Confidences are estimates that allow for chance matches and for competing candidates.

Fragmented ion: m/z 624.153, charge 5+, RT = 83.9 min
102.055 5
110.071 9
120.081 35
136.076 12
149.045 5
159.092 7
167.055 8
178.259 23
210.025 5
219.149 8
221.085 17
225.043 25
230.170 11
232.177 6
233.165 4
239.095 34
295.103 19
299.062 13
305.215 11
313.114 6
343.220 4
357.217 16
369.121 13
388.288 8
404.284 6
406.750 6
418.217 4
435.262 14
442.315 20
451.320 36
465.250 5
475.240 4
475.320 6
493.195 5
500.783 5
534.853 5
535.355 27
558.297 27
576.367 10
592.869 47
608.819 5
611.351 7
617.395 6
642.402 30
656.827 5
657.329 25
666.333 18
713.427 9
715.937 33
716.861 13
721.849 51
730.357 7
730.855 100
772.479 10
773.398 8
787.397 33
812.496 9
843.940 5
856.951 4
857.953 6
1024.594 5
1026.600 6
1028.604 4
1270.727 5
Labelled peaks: 451.320: y1, 442.315: y2^2, 535.355: y3^2, 592.869: y4^2, 642.402: y5^2, 715.937: y6^2, 772.479: y7^2, 475.320: b2, 576.367: b3, 713.427: b4, 357.217: b4^2, 812.496: b5, 406.750: b5^2, 435.262: b6^2, 500.783: b7^2, 558.297: b8^2, 666.333: b10^2, 730.855: b11^2, 787.397: b12^2, 843.940: b13^2, 657.329: b10-H2O^2, 721.849: b11-H2O^2, 102.055: immonium E, 110.071: immonium H, 120.081: immonium F, 159.092: immonium W, 305.215: whole tag
Rank 1: [+304.2071]-AVTHVGMDESEIIFVDWK[+304.2071]K[+304.2071], probability 99%
PTMs: a TMTpro tag on the N-terminus, a TMTpro tag on K18 and a TMTpro tag on K19
Elemental formula: C124[13C]21H229N27[15N]6O39S
Monoisotopic mass: 3115.7198 Da
Matched intensity: 65%
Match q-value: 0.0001
Precursor neutral mass: 3115.729 Da

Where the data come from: The sample material stems from Mus musculus. The sample: material: heart. Digestion protease: trypsin. Acquisition: HCD on Orbitrap Fusion Lumos.